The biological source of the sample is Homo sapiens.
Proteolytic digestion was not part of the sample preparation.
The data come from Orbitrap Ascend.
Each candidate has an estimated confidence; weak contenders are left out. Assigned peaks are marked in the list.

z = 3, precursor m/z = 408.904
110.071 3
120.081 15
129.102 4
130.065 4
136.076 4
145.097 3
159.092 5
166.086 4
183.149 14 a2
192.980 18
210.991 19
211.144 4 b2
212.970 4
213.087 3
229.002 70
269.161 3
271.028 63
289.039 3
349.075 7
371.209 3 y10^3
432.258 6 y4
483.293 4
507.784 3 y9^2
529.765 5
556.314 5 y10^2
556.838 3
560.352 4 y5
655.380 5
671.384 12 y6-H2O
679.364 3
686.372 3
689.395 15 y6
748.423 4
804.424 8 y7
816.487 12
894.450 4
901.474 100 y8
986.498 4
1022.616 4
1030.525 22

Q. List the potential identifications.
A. IPLPDEKSRVA (99%)